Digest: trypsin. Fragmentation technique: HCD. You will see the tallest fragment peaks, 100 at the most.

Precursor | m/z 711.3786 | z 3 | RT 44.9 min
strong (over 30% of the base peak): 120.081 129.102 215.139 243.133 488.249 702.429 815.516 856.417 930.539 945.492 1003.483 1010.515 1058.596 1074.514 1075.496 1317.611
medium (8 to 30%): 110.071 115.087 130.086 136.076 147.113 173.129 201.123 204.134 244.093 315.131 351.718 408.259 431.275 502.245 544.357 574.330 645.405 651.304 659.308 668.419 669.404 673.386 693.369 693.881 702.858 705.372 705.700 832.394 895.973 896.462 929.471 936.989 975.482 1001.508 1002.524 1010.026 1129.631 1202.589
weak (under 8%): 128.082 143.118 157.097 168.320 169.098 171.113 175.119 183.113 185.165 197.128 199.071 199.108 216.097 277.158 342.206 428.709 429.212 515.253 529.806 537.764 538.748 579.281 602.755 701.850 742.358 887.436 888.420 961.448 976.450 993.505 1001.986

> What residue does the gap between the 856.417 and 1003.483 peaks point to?
Delta = 147.066; match: phenylalanine (F) (residue mass 147.068).

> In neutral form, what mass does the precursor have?
2131.114 Da, i.e. (m/z − 1.00728) × 3.

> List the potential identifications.
LEVERDNFAQDLGTLRQK [90%]

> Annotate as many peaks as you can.
immonium F = 120.081 | y1-H2O = 129.102 | y1-NH3 = 130.086 | internal LG-CO = 143.118 | y1 = 147.113 | internal LG = 171.113 | a2 = 215.139 | internal QD-CO = 216.097 | b2 = 243.133 | internal QD = 244.093 | internal AQD = 315.131 | b3 = 342.206 | y6 2+ = 351.718 | y7 2+ = 408.259 | b7 2+ = 428.709 | b7 2+ isotope = 429.212 | y3 = 431.275 | b8 2+ = 502.245 | y9 2+ = 529.806 | b9 2+ = 537.764 | y4 = 544.357 | y5 = 645.405 | b11 2+ = 659.308 | y6 = 702.429 | p-H2O 3+ = 705.372 | p-NH3 3+ = 705.700 | y7 = 815.516 | b7 = 856.417 | y15-NH3 2+ = 887.436 | y15 2+ = 895.973 | b16 2+ = 929.471 | y8 = 930.539 | y16-NH3 2+ = 936.989 | y16 2+ = 945.492 | b17 2+ = 993.505 | y17-NH3 2+ = 1001.508 | b8 = 1003.483 | y17 2+ = 1010.026 | y9 = 1058.596 | b9 = 1074.514 | y10 = 1129.631 | b10 = 1202.589 | b11 = 1317.611

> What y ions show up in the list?
y1, y3, y4, y5, y6, y7, y8, y9, y10, y15, y16 and y17.

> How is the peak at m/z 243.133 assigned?
m/z 243.133 corresponds to b2, i.e. the first 2 residues (LE), charge 1+.

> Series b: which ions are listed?
b2, b3, b7, b8, b9, b10, b11, b16 and b17.